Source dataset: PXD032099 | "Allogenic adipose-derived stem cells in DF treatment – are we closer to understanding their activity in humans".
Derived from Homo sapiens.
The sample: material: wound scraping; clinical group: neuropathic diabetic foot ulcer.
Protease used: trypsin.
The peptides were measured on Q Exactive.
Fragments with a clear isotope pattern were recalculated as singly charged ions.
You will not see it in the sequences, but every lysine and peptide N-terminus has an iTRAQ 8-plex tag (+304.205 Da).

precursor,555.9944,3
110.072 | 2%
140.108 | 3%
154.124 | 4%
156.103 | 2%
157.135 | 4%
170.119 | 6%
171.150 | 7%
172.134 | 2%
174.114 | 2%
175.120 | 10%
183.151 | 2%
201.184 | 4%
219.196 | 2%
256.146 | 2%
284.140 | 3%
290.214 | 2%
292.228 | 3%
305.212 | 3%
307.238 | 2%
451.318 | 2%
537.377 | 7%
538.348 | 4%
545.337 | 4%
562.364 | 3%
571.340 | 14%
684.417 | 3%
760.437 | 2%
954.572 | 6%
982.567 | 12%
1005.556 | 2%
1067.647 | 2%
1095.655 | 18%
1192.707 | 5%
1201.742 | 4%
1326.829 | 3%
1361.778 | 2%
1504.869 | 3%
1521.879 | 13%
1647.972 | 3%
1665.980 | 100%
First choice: TRVSSFLPWIR
Est. probability: 99%
Mass error: -3.3 ppm
Protein: Cathepsin G (CTSG, P08311)
Location: 229-239
Taxon: Homo sapiens
Precursor neutral mass: 1664.961 Da
Marked peaks: y1 at 175.12, cleaved tag at 305.21, b2-NH3 at 545.34, b2 at 562.36, y4 at 571.34, y5 at 684.42, a6 at 954.57, b6 at 982.57, y8 at 1005.56, b7 at 1095.66, b8 at 1192.71, parent at 1665.98